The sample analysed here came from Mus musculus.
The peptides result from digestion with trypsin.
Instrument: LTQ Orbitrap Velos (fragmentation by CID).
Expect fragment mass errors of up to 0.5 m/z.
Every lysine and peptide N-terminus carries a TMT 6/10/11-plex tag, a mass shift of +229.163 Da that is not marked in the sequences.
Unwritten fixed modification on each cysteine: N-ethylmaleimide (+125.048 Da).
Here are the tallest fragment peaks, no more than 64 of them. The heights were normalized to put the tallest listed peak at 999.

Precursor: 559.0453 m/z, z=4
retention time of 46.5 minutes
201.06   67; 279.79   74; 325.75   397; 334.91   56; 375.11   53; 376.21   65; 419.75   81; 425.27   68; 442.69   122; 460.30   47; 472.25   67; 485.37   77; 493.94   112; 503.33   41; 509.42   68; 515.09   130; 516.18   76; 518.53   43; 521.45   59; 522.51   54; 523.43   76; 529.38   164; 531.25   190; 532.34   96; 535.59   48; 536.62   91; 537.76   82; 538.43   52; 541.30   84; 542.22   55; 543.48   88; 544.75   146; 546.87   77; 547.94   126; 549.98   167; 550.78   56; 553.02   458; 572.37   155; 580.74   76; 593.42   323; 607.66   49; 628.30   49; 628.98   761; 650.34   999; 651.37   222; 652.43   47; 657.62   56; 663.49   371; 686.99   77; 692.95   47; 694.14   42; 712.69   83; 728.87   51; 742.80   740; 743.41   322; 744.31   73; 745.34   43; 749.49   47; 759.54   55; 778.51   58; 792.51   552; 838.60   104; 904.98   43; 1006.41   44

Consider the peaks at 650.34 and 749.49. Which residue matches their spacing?
Gap: 99.15 | Match: valine (V) | Residue mass: 99.07

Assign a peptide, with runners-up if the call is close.
1. RGDWELAQACVPQLHR - confident, 99%

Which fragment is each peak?
553.02 [y4+], 650.34 [y5+], 325.75 [y5++], 749.49 [y6+], 838.60 [y13++], 493.94 [b6++], 529.38 [b7++], 593.42 [b8++], 628.98 [b9++], 742.80 [b10++], 792.51 [b11++], 904.98 [b13++], 541.30 [b3-NH3+], 651.37 [y5+ isotope]

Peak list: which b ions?
b6, b7, b8, b9, b10, b11 and b13.

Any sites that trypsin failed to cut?
1: after R1.

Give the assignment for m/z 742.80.
m/z: 742.80 | Ion: b10++ | Description: the first 10 residues (RGDWELAQAC), charge 2+